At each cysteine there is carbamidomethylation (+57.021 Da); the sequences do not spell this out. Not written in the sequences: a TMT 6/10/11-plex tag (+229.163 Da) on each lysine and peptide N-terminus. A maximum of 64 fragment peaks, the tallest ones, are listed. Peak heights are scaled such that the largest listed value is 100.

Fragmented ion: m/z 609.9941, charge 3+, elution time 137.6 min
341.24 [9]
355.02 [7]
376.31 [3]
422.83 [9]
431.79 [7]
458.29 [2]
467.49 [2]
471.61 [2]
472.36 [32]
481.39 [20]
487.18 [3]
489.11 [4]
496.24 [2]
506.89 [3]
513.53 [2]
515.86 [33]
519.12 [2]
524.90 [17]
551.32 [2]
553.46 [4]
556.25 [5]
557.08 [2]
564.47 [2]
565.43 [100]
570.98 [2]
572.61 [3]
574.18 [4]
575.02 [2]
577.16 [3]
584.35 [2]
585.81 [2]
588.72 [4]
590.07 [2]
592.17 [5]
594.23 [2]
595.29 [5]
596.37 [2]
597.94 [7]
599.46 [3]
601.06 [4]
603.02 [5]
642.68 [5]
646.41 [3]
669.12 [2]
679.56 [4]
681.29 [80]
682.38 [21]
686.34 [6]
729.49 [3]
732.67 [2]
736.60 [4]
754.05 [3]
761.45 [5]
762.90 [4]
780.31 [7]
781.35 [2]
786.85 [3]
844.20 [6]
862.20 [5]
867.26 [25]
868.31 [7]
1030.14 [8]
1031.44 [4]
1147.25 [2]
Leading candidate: SDTIDTVSVPYVFR, probability 99%
Elemental formula: C80[13C]4H131N18[15N]O26
Explained intensity: 66%
Backbone bonds with an ion: 4 of 13
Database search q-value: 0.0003
Source protein: DNA-directed RNA polymerase I subunit RPA2 (POLR1B, Q9H9Y6)
Protein positions: 1104-1117
Organism: Homo sapiens
Order taken from the database: S1-T6, P10-R14
Marked peaks: y5 681.29; y5^2+ 341.24; y6 780.31; y7 867.26; b6 862.20; b7^2+ 481.39; b8^2+ 524.90; b7-H2O^2+ 472.36; b8-H2O^2+ 515.86; b9-H2O^2+ 565.43; y5 iso1 682.38; y6 iso1 781.35; y7 iso1 868.31

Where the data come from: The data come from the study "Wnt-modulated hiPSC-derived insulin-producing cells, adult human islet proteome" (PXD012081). Derived from Homo sapiens. The study tests whether modulating Wnt signalling (WNT3A, WNT4, WNT5A, WNT5B, WNT5A plus WNT5B, or the tankyrase inhibitor G007-LK) helps hiPSC-derived stage 7 insulin-producing cells mature toward adult human islets. Cells from three hiPSC lines at stages S6, S7 day 7, S7 day 14 and Wnt-modulated S7 cells, together with pooled adult human islets, were compared by TMT 11-plex global proteomics. Each LC-MS run is one basic-pH fraction of a multiplexed pool, so each run holds all conditions. Recorded for this sample: run type: fraction series; material: hiPSC-derived pancreatic endocrine cells and adult pancreatic islets (mixed in TMT pool); extract: basic pH reversed-phase peptide fraction. Enzyme used for proteolysis: trypsin. The mass spectrometer used was Orbitrap Fusion, with CID as the fragmentation method. Fragment m/z values are accurate only to about 0.5.